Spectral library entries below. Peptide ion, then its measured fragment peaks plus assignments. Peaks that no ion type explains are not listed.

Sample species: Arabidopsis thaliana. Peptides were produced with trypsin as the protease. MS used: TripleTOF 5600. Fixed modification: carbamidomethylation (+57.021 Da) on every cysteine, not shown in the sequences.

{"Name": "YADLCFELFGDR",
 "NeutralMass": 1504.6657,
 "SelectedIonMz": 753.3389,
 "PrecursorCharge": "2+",
 "peakList": [[1043.455, 999, "y8"], [883.435, 572, "y7"], [1271.565, 460, "y10"], [347.166, 363, "y3"], [350.146, 363, "b3"], [607.324, 363, "y5"], [1156.547, 363, "y9"], [120.083, 273, "imm F"], [636.284, 273, "y10^2+"], [235.110, 187, "b2"], [207.110, 182, "a2"], [290.142, 182, "y2"], [308.105, 182, "internal CF"], [463.228, 182, "b4"], [494.231, 182, "y4"], [718.327, 182, "y6-H2O"]]}
Reliability: firm

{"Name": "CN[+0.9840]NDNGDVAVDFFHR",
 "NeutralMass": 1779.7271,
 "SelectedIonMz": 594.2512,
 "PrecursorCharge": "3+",
 "peakList": [[721.336, 999, "y5"], [820.406, 760, "y6"], [891.447, 748, "y7"], [606.314, 590, "y4"], [110.071, 462, "imm H"], [459.245, 296, "y3"], [589.287, 282, "y4-NH3"], [120.079, 220, "imm F"], [990.516, 205, "y8"], [175.118, 168, "y1"], [312.177, 168, "y2"], [1505.685, 166, "y13"], [774.190, 157, "b7-NH3"], [791.227, 157, "b7"], [230.075, 147, "internal N[+0.9840]N"], [276.065, 147, "b2"], [295.159, 147, "y2-NH3"], [1276.619, 143, "y11"], [1391.642, 127, "y12"], [390.100, 126, "b3"], [890.289, 126, "b8"], [1162.552, 122, "y10"], [1105.550, 64, "y9"]]}
Reliability: good
Could also be: CNN[+0.9840]DNGDVAVDFFHR (speculative)

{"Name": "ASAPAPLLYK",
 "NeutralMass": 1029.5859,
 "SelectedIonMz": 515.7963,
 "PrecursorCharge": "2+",
 "peakList": [[801.484, 999, "y7"], [423.256, 389, "y3"], [633.405, 384, "y5"], [872.554, 307, "y8"], [401.243, 230, "y7^2+"], [704.414, 230, "y6"], [131.081, 154, "a2"], [147.114, 154, "y1"], [212.104, 154, "b3-H2O"], [310.179, 154, "y2"], [655.392, 154, "internal PAPLLY"]]}
Reliability: good